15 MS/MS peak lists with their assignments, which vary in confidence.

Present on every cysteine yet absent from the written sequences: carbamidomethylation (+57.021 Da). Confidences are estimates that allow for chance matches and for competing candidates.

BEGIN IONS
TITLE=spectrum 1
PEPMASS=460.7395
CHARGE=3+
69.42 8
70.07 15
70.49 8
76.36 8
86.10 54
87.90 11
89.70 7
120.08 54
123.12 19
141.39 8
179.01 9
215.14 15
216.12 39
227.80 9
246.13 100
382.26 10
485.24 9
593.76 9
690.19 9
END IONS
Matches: not identified
Observed mass: 1379.197 Da

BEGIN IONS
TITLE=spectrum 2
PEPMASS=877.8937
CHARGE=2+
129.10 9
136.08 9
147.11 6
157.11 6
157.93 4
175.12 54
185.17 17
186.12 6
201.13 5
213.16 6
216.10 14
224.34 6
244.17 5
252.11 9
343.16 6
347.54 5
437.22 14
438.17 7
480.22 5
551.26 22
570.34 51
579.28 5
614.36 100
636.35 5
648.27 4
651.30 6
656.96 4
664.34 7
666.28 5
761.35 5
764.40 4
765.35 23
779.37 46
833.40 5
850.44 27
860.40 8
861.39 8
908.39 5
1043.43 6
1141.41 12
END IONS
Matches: no reliable match
Observed mass: 1753.773 Da

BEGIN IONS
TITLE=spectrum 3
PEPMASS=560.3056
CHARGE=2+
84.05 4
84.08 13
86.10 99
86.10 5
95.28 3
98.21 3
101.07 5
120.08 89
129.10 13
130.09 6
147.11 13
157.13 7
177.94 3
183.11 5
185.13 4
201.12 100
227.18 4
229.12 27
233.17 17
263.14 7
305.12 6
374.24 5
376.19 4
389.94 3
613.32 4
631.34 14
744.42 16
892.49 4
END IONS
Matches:
1. DLFLQENLK (more likely than not, 80%)
Observed mass: 1118.597 Da
Peaks accounted for:
| m/z | ion |
|---|---|
| 201.12 | a2+ |
| 86.10 | imm L/I |
| 120.08 | imm F |
| 229.12 | b2+ |
| 744.42 | y6+ |
| 631.34 | y5+ |
| 129.10 | y1-H2O+ |
| 147.11 | y1+ |
| 84.08 | imm K-NH3 |
| 130.09 | y1-NH3+ |
| 101.07 | imm Q |
| 374.24 | y3+ |
| 84.05 | imm E-H2O |
| 376.19 | b3+ |

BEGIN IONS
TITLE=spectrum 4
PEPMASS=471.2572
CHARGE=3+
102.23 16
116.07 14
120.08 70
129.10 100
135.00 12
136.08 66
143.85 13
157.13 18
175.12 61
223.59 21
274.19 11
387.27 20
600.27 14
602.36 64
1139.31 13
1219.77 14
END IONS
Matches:
1. GSKPDDPLSQIVR (highly likely, 90%)
Mass error: +2.2 ppm
Observed mass: 1410.750 Da
Peaks accounted for:
| m/z | ion |
|---|---|
| 602.36 | y5+ |
| 175.12 | y1+ |
| 387.27 | y3+ |
| 274.19 | y2+ |

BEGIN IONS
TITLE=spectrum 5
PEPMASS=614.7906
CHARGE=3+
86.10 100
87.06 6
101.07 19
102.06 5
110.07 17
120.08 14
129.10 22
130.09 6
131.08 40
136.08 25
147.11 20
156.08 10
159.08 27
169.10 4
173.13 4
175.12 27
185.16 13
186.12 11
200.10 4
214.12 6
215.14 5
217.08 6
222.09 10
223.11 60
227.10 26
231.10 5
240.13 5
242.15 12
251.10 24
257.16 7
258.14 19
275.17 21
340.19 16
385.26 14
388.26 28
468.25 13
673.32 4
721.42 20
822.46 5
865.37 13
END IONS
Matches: unknown
Observed mass: 1841.350 Da

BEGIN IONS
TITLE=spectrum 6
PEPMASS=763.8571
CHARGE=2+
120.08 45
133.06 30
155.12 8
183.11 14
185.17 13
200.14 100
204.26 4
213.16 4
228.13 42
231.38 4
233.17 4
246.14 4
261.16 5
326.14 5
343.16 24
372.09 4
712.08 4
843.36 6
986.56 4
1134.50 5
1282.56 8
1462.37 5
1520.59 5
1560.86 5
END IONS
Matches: unidentified
Observed mass: 1525.700 Da

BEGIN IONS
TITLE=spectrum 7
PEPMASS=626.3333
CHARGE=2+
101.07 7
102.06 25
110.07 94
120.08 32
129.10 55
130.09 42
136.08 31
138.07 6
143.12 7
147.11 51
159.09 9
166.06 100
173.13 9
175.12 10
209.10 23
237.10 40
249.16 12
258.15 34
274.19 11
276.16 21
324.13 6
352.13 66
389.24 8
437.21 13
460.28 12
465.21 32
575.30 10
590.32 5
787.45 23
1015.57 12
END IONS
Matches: not identified
Observed mass: 1250.652 Da

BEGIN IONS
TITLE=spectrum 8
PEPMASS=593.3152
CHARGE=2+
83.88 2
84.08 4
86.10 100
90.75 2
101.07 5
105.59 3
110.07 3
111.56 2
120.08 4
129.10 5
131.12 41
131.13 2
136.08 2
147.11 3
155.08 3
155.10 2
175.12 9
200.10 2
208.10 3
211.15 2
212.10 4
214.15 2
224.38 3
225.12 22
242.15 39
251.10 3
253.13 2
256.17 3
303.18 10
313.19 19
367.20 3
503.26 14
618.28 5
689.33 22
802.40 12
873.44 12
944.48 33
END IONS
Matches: not identified
Observed mass: 1184.616 Da

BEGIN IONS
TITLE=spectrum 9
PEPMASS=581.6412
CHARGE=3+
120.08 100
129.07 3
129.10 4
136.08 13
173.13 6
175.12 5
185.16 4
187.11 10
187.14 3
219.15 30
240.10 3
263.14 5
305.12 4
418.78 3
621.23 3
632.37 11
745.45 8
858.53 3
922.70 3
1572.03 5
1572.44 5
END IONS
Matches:
1. FVEQEDHLIGSLTVR (highly likely, 90%)
Mass error: +1.1 ppm
Observed mass: 1741.902 Da
Peaks accounted for:
| m/z | ion |
|---|---|
| 120.08 | imm F |
| 219.15 | a2+ |
| 632.37 | y6+ |
| 745.45 | y7+ |
| 175.12 | y1+ |
| 858.53 | y8+ |

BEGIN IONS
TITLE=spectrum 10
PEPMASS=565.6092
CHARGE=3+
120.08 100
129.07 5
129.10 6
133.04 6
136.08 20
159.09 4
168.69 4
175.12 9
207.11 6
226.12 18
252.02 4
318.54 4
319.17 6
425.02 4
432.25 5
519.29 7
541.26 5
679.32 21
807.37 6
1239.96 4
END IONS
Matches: unidentified
Observed mass: 1693.806 Da

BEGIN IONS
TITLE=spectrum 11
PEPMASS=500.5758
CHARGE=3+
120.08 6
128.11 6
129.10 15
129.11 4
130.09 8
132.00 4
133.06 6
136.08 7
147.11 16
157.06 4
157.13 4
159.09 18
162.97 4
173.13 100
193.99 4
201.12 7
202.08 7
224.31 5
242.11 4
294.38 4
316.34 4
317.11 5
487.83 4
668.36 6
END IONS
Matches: no reliable match
Observed mass: 1498.706 Da

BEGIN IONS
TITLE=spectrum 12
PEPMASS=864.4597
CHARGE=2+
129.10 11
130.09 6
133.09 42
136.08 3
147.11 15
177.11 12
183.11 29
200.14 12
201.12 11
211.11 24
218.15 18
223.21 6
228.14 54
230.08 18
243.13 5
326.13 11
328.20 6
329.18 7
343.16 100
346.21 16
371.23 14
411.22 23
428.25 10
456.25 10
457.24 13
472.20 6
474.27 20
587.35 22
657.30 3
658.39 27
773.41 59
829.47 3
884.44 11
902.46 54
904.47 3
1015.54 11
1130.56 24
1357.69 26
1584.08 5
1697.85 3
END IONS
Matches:
1. KADIGIAM(+15.99)GKHGTDVAK (more likely than not, 70%)
Observed mass: 1726.905 Da
Peaks accounted for:
| m/z | ion |
|---|---|
| 183.11 | b2-NH3+ |
| 1130.56 | y11+ |
| 411.22 | b4-NH3+ |
| 218.15 | y2+ |
| 147.11 | y1+ |
| 200.14 | b2+ |
| 129.10 | y1-H2O+ |
| 201.12 | y2-NH3+ |
| 428.25 | b4+ |
| 130.09 | y1-NH3+ |

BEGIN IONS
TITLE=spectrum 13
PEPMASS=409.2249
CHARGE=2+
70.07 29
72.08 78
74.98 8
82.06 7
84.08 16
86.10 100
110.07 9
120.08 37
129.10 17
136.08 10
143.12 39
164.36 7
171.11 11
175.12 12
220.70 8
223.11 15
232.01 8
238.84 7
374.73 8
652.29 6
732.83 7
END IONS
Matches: no reliable match
Observed mass: 816.435 Da

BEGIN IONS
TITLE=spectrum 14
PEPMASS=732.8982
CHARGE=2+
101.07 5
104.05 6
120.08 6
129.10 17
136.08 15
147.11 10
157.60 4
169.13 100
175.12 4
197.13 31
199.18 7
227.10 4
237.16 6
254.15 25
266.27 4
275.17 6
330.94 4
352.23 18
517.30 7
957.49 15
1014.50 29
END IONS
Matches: none found
Observed mass: 1463.782 Da

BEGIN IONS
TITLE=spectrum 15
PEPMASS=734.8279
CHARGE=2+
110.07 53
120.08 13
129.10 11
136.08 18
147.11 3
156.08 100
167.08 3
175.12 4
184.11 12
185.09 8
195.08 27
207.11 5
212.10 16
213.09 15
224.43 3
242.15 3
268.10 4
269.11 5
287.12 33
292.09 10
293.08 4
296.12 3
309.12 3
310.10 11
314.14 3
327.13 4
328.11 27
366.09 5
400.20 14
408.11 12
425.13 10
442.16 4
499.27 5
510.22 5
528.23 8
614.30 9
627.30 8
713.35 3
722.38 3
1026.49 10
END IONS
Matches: unidentified
Observed mass: 1467.641 Da

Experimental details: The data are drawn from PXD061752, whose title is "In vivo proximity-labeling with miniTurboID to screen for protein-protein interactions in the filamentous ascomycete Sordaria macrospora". Sampled organism(s): Sordaria macrospora. Proteins were cut into peptides with trypsin. Instrument of acquisition: Q Exactive HF. Peaks come from MaxQuant's processed lists, in which most multiply charged fragments are given as 1+.